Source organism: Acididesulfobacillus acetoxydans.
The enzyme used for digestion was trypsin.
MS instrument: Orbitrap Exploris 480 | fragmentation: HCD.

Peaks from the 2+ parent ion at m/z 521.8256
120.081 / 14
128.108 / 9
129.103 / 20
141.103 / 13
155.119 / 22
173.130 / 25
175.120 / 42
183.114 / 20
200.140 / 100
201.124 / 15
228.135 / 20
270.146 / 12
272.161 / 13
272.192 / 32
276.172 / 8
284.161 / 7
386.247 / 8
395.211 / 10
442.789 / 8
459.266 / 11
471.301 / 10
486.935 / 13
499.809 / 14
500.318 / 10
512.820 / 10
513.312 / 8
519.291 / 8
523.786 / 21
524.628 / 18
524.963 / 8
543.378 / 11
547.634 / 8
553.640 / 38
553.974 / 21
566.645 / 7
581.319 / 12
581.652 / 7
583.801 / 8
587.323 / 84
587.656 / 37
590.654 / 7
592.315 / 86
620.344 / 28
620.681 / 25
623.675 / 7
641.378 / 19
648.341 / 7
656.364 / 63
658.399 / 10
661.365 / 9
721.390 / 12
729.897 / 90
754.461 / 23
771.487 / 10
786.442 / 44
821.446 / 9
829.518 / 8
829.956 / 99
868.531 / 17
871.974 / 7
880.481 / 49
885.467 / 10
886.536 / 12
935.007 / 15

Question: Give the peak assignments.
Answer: 175.120 y1 +R, 543.378 y4 +VLR, 272.192 y4(2+), 658.399 y5 +D, 771.487 y6 +L, 386.247 y6(2+), 442.789 y7(2+) +I, 471.301 y8(2+) +G, 272.161 b3 +TGI, 868.531 b8, 641.378 y5-17, 754.461 y6-17, 512.820 p-18(2+), 513.312 p-17(2+)

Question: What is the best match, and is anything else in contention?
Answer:
1) TGILDVLRR [99%]

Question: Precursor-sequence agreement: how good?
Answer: Since the calculated m/z is 521.8220, the error works out to +6.9 ppm.